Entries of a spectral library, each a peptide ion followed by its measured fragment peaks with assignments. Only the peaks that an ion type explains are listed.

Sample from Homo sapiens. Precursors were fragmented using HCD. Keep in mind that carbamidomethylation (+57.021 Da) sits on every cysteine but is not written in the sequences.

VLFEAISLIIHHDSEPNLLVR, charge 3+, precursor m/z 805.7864
> 110.073;105 (imm. H)
> 120.082;532 (imm. F)
> 157.135;115 (AI-CO internal)
> 175.120;271 (y1)
> 185.131;164 (AI internal)
> 185.166;864 (a2)
> 201.125;129 (IS internal)
> 213.161;743 (b2)
> 217.084;111 (SE internal)
> 233.167;107 (LF-CO internal)
> 249.125;219 (FE-CO internal)
> 261.160;175 (LF internal)
> 277.120;381 (FE internal)
> 348.158;293 (FEA internal)
> 360.231;120 (b3)
> 461.241;209 (LFEA internal)
> 560.311;146 (b5)
> 590.313;165 (y10++)
> 658.842;264 (y11++)
> 659.345;306 (y11++ isotope)
> 711.457;329 (y6)
> 715.387;197 (y12++)
> 735.068;104 (y19+++)
> 771.930;202 (y13++)
> 828.475;203 (y14++)
> 871.987;811 (y15++)
> 927.535;280 (y8)
> 928.532;664 (y16++)
> 964.049;693 (y17++)
> 1028.572;558 (y18++)
> 1042.566;266 (y9)
> 1102.106;1000 (y19++)
> 1179.619;497 (y10)
> 1316.684;363 (y11)
Confidence in the match: 99%